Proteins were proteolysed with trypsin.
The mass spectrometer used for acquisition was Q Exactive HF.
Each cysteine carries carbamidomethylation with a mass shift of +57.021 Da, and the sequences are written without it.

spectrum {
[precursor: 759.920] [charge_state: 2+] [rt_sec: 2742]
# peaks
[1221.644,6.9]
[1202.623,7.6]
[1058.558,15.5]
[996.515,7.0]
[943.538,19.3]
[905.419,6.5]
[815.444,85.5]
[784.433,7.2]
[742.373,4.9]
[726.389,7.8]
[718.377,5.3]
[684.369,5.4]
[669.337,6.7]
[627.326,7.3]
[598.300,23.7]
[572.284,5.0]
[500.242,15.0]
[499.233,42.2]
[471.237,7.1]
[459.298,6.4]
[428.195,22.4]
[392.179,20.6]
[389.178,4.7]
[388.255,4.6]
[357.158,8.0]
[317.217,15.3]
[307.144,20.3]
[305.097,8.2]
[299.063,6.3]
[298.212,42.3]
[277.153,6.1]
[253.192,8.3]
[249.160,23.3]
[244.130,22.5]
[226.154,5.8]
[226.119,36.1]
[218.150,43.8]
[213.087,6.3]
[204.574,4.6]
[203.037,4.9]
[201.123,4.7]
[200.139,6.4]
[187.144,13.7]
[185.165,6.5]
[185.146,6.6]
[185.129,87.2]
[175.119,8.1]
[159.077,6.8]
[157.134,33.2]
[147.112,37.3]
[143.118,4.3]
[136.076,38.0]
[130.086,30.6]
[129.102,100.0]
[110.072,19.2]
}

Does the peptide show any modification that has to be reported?
Negative.

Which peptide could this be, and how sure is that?
LALYDKPGAMAAVAK
Probability: 0.99

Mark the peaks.
y1-H2O	129.102
b2	185.129
y9	815.444
y2	218.150
b3	298.212
int PGAMAA	499.233
immonium Y	136.076
y1	147.112
int PGA	226.119
a2	157.134
y1-NH3	130.086
int LY-CO	249.160
int DK	244.130
int PGAMA	428.195
int LYD	392.179
y10	943.538
y11	1058.558
y3	317.217
int PGAM	357.158
b12	1202.623
y5	459.298
y2-H2O	200.139
int LY	277.153
int KP	226.154
y2-NH3	201.123
y4	388.255